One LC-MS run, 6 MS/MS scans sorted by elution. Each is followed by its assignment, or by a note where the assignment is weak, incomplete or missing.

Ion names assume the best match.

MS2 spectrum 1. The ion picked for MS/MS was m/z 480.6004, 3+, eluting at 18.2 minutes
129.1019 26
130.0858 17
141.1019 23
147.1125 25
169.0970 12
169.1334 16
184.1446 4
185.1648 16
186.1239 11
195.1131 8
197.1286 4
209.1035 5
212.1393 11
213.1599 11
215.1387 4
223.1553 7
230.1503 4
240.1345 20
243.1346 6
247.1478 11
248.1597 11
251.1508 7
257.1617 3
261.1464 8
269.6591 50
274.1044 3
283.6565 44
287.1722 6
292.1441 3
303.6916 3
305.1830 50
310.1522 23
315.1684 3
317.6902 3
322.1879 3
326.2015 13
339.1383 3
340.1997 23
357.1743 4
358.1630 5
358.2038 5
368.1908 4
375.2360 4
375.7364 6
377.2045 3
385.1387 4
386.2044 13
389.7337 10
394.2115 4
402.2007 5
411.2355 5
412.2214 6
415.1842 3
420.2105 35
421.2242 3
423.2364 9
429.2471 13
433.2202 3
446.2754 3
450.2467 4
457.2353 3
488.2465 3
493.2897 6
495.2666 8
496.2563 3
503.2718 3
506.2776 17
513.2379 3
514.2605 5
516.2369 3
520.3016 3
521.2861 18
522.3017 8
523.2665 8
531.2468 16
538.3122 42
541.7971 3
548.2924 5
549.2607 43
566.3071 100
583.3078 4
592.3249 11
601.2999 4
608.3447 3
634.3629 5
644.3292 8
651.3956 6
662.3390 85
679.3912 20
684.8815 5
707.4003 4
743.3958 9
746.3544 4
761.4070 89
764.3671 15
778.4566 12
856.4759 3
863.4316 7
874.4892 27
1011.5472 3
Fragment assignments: 147.11 is y1 | 248.16 is y2 | 305.18 is y3 | 420.21 is y4 | 549.26 is y5 | 662.34 is y6 | 761.41 is y7 | 874.49 is y8 | 1011.55 is y9 | 506.28 is y9++ | 541.80 is y10++ | 592.32 is y11++ | 684.88 is y12++ | 257.16 is b2 | 429.25 is b4 | 566.31 is b5 | 283.66 is b5++ | 679.39 is b6 | 340.20 is b6++ | 778.46 is b7 | 389.73 is b7++ | 446.28 is b8++ | 129.10 is y1-H2O | 130.09 is y1-NH3 | 230.15 is y2-H2O | 287.17 is y3-H2O | 402.20 is y4-H2O | 531.25 is y5-H2O | 644.33 is y6-H2O | 743.40 is y7-H2O | 856.48 is y8-H2O | 240.13 is b2-NH3 | 411.24 is b4-H2O | 412.22 is b4-NH3 | 548.29 is b5-H2O | 538.31 is a5 | 651.40 is a6 | 185.16 is internal IV-CO | 209.10 is internal AH | 213.16 is internal IV | 215.14 is internal LE-CO | 223.16 is internal HI-CO | 243.13 is internal LE | 251.15 is internal HI | 274.10 is internal DGT | 292.14 is internal TAH-H2O | 310.15 is internal TAH | 322.19 is internal AHI | 358.16 is internal LED | 415.18 is internal LEDG | 423.24 is internal TAHI | 495.27 is internal K(+57.02)TAH
Proposed peptide: AK(+57.02)TAHIVLEDGTK (confidence 0.85); alternatively (+57.02)-AKTAHIVLEDGTK (confidence 0.05)
Elemental formula: C62H106N18O21 | Theoretical neutral mass: 1438.7780 Da | Protein match: Carbamoyl-phosphate synthase [ammonia], mitochondrial (Cps1, Q8C196)

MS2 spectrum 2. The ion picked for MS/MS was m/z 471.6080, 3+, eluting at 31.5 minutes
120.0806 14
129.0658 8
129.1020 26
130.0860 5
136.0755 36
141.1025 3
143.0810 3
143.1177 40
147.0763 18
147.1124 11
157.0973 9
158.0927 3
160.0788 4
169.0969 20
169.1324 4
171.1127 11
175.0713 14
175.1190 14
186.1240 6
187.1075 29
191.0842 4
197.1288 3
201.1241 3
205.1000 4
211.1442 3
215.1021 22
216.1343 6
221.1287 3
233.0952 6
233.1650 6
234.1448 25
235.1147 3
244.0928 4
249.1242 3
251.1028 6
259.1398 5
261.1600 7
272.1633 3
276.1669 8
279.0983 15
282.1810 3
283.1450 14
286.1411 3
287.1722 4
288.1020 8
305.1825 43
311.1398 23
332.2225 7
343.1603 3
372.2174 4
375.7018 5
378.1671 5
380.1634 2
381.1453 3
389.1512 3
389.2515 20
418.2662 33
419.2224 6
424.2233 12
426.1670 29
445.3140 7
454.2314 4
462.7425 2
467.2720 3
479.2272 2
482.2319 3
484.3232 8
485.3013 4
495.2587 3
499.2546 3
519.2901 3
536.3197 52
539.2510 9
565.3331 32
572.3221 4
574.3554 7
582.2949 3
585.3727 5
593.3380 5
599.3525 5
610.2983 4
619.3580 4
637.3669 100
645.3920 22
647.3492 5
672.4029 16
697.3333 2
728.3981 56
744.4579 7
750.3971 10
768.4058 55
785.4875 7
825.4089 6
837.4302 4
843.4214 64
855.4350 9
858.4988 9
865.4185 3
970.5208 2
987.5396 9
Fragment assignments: 147.11 is y1 | 445.31 is y3 | 574.36 is y4 | 645.39 is y5 | 744.46 is y6 | 858.50 is y7 | 987.54 is y8 | 572.32 is y10++ | 171.11 is b2 | 129.10 is y1-H2O | 130.09 is y1-NH3 | 970.52 is y8-NH3 | 143.12 is a2
Proposed peptide: GIVGVENVAELK(+57.02)K (confidence 0.40)

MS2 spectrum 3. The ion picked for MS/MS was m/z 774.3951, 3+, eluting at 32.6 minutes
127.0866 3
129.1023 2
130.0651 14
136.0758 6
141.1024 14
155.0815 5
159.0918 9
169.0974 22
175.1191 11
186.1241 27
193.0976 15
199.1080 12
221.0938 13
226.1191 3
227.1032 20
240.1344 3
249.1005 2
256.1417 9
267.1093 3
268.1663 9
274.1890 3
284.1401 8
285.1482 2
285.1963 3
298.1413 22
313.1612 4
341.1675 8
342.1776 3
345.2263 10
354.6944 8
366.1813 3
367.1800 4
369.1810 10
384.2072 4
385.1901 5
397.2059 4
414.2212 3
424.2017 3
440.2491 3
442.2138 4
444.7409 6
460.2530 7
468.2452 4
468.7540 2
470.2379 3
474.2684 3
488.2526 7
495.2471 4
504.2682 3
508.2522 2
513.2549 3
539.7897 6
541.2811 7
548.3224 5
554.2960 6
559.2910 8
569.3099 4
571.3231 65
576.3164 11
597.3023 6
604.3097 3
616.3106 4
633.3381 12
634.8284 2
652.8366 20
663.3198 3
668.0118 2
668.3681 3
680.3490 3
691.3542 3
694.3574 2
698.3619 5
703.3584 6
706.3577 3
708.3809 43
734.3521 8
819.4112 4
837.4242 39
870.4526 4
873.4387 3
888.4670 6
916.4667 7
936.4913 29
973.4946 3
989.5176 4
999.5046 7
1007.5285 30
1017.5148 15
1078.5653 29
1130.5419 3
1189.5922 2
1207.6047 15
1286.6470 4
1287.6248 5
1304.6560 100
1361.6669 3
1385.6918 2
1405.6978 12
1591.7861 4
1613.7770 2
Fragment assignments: 175.12 is y1 | 274.19 is y2 | 345.23 is y3 | 474.27 is y4 | 571.32 is y5 | 708.38 is y6 | 354.69 is y6++ | 837.42 is y7 | 936.49 is y8 | 468.75 is y8++ | 1007.53 is y9 | 504.27 is y9++ | 1078.57 is y10 | 539.79 is y10++ | 1207.60 is y11 | 604.31 is y11++ | 1304.66 is y12 | 652.84 is y12++ | 1405.70 is y13 | 703.36 is y13++ | 1591.79 is y14 | 873.44 is y16++ | 668.01 is y18+++ | 221.09 is b2 | 576.32 is b5 | 633.34 is b6 | 916.47 is b8 | 1017.51 is b9 | 1385.69 is b13 | 554.30 is y5-NH3 | 691.35 is y6-NH3 | 819.41 is y7-H2O | 989.52 is y9-H2O | 1189.59 is y11-H2O | 1286.65 is y12-H2O | 1287.62 is y12-NH3 | 694.36 is y13-H2O++ | 488.25 is b4-NH3 | 559.29 is b5-NH3 | 616.31 is b6-NH3 | 999.50 is b9-H2O | 193.10 is a2 | 548.32 is a5 | 127.09 is internal GP-CO | 155.08 is internal GP | 199.11 is internal TP | 226.12 is internal AGP | 227.10 is internal PE | 249.10 is internal EH-H2O | 267.11 is internal EH | 284.14 is internal PW | 298.14 is internal PEA | 366.18 is internal VEH | 367.18 is internal PWT-H2O | 369.18 is internal PEAA | 385.19 is internal PWT | 468.25 is internal PEAAV | 136.08 is imm Y | 159.09 is imm W
Proposed peptide: GYVK(+57.02)AGPWTPEAAVEHPEAVR (confidence 0.70)

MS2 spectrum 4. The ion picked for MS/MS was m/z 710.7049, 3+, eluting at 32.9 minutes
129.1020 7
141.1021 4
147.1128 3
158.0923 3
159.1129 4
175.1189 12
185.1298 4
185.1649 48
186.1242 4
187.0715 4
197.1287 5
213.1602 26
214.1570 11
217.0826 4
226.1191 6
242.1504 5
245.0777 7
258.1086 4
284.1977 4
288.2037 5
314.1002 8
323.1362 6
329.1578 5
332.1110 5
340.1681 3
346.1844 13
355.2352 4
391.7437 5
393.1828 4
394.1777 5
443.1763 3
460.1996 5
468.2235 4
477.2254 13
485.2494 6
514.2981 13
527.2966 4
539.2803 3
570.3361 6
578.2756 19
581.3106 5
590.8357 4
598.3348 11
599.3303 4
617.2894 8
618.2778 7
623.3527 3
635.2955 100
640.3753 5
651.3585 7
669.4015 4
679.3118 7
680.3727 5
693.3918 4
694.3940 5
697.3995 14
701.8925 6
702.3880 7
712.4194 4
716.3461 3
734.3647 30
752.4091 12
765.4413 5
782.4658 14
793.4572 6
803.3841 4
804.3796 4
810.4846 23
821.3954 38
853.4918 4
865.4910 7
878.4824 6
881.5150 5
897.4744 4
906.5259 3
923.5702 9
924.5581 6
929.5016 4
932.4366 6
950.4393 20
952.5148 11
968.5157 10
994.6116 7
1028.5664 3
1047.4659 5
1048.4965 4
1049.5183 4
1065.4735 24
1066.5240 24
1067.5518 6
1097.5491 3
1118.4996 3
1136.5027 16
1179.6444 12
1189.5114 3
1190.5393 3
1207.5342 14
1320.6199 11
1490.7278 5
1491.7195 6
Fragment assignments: 175.12 is y1 | 346.18 is y3 | 477.23 is y4 | 578.28 is y5 | 635.30 is y6 | 734.36 is y7 | 821.40 is y8 | 950.44 is y9 | 1065.47 is y10 | 1136.50 is y11 | 1207.53 is y12 | 1320.62 is y13 | 1490.73 is y15 | 213.16 is b2 | 284.20 is b3 | 640.38 is b6 | 697.40 is b7 | 810.48 is b8 | 923.57 is b9 | 994.61 is b10 | 590.84 is b12++ | 158.09 is y1-NH3 | 329.16 is y3-NH3 | 460.20 is y4-NH3 | 617.29 is y6-H2O | 716.35 is y7-H2O | 803.38 is y8-H2O | 932.44 is y9-H2O | 1047.47 is y10-H2O | 1118.50 is y11-H2O | 623.35 is b6-NH3 | 680.37 is b7-NH3 | 793.46 is b8-NH3 | 185.16 is a2 | 669.40 is a7 | 185.13 is internal LA | 187.07 is internal AD | 217.08 is internal ES | 245.08 is internal DE | 258.11 is internal AAD | 314.10 is internal DES-H2O | 332.11 is internal DES | 355.24 is internal GILA | 1491.72 is y15 isotope
Proposed peptide: IVANGK(+57.02)GILAADESVGTMGNR (confidence 0.70)

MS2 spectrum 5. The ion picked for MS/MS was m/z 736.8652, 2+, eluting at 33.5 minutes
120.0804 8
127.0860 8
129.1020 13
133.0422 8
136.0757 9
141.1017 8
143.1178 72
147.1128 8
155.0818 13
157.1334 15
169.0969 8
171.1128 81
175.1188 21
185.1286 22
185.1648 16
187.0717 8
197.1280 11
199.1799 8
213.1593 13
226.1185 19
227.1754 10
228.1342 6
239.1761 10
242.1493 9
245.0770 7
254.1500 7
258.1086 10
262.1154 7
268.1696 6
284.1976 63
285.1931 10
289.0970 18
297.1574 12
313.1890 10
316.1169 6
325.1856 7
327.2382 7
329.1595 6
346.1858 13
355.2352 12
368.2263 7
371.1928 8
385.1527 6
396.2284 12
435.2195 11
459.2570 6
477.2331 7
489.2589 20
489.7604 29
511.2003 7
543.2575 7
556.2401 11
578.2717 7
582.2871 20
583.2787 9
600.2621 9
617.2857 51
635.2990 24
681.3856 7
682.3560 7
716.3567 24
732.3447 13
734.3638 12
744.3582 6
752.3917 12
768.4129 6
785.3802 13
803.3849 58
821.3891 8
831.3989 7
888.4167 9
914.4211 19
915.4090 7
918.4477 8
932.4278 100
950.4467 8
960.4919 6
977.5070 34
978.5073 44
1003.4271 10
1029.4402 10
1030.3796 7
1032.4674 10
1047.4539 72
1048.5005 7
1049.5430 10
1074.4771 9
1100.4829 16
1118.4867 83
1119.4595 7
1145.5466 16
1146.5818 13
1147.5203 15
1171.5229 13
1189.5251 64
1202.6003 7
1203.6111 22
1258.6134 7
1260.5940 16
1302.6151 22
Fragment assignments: 175.12 is y1 | 346.19 is y3 | 477.23 is y4 | 617.29 is y6 | 716.36 is y7 | 803.38 is y8 | 932.43 is y9 | 1047.45 is y10 | 1118.49 is y11 | 1189.53 is y12 | 1302.62 is y13 | 171.11 is b2 | 284.20 is b3 | 355.24 is b4 | 329.16 is y3-NH3 | 600.26 is y6-NH3 | 785.38 is y8-H2O | 914.42 is y9-H2O | 915.41 is y9-NH3 | 1029.44 is y10-H2O | 1100.48 is y11-H2O | 1171.52 is y12-H2O | 978.51 is b11-H2O | 143.12 is a2 | 327.24 is a4 | 157.13 is internal LA-CO | 185.13 is internal LA | 187.07 is internal AD | 199.18 is internal IL-CO | 227.18 is internal IL | 245.08 is internal DE | 258.11 is internal AAD | 316.12 is internal ADE | 371.19 is internal LAAD
Proposed peptide: GILAADESVGT(-18.01)MGNR (confidence 0.55); alternatively GILAADES(-18.01)VGTMGNR (confidence 0.25)

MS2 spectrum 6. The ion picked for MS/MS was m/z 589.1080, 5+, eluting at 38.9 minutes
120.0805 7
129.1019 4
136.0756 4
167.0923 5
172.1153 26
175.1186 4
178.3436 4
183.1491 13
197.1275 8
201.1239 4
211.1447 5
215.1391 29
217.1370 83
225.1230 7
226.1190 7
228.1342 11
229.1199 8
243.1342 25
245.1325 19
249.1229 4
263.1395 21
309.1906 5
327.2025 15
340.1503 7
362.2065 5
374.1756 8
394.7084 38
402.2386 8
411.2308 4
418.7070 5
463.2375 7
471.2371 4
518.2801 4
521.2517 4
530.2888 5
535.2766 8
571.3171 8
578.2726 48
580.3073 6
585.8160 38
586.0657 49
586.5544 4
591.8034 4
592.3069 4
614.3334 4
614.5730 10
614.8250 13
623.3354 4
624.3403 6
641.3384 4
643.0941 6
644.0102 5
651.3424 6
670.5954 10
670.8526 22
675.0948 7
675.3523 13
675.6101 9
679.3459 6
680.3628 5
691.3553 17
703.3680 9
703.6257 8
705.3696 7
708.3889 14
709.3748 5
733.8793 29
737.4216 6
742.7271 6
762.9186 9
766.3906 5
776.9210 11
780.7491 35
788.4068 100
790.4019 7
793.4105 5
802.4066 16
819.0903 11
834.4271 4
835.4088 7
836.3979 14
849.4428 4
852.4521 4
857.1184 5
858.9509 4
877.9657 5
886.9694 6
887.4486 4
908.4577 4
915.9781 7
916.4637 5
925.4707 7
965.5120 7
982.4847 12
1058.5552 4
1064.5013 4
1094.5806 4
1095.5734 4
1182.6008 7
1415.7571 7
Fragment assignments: 175.12 is y1 | 521.25 is y5 | 578.27 is y6 | 691.36 is y7 | 788.41 is y8 | 394.71 is y8++ | 925.47 is y9 | 463.24 is y9++ | 982.48 is y10 | 1095.57 is y11 | 1182.60 is y12 | 591.80 is y12++ | 641.34 is y13++ | 705.37 is y15++ | 733.88 is y16++ | 802.41 is y17++ | 535.28 is y17+++ | 858.95 is y18++ | 915.98 is y19++ | 965.51 is y20++ | 644.01 is y20+++ | 780.75 is y23+++ | 819.09 is y24+++ | 245.13 is b2 | 374.18 is b3 | 793.41 is y17-H2O++ | 217.14 is a2 | 183.15 is internal PI-CO | 201.12 is internal SL | 211.14 is internal PI | 215.14 is internal LE-CO | 225.12 is internal LE-H2O | 226.12 is internal PQ | 228.13 is internal NI | 229.12 is internal ID | 243.13 is internal LE | 327.20 is internal VNI | 592.31 is y12++ isotope
Proposed peptide: MLEIDPQK(+57.02)VNIHGGAVSLGHPIGMSGAR (confidence 0.70)

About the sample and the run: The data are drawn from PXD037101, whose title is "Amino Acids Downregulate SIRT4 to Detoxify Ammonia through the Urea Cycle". Species sampled: Mus musculus. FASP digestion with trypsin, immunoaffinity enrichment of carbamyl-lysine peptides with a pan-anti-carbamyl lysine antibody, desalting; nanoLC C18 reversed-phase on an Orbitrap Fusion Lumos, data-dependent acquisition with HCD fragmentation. Sample conditions: material: liver; extract: carbamyl-lysine peptide immunoenrichment. The proteins had been digested by trypsin. The instrument was Orbitrap Fusion Lumos, and the fragmentation method was HCD.